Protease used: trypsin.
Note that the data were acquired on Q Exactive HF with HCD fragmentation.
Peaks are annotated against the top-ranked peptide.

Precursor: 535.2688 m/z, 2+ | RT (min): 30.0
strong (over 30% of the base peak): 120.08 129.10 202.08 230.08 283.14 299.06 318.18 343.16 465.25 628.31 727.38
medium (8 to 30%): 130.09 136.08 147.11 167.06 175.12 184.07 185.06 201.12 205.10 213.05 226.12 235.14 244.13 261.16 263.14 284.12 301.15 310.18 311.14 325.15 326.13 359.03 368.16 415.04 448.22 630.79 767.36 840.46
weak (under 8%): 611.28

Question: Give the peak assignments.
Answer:
- 147.11: y1
- 261.16: y2
- 318.18: y3
- 465.25: y4
- 628.31: y5
- 727.38: y6
- 840.46: y7
- 230.08: b2
- 343.16: b3
- 129.10: y1-H2O
- 130.09: y1-NH3
- 244.13: y2-NH3
- 301.15: y3-NH3
- 448.22: y4-NH3
- 611.28: y5-NH3
- 213.05: b2-NH3
- 325.15: b3-H2O
- 326.13: b3-NH3
- 202.08: a2
- 205.10: FG internal
- 235.14: VY-CO internal
- 263.14: VY internal
- 311.14: YF internal
- 368.16: YFG internal
- 120.08: imm F
- 136.08: imm Y

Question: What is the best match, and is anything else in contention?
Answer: NDLVYFGNK
P(correct): 99%
Runners-up: none close